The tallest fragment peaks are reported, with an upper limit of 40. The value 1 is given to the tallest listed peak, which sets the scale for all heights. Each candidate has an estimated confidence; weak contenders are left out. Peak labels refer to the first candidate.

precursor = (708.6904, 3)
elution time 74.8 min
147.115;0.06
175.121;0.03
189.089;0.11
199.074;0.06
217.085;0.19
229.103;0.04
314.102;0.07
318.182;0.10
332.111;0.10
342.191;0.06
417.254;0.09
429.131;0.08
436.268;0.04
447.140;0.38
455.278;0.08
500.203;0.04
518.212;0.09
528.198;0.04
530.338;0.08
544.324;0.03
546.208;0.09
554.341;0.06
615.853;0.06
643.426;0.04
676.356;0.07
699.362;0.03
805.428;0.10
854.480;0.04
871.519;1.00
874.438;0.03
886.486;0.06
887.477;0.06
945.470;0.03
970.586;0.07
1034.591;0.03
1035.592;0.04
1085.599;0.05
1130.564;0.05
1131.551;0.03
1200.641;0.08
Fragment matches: [(147.115, "y1 +K"), (887.477, "y7"), (1130.564, "y9 +NE"), (805.428, "y14^2"), (699.362, "y12-H2O^2")]
Candidates, best first:
1. NPSDTPPSVVNEDFLHDLK: 0.45

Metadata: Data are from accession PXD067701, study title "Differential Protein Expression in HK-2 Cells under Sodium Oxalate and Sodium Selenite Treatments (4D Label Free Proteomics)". Species: Homo sapiens. The peptides come from proteins digested with trypsin. MS/MS on Q Exactive, fragmentation by HCD.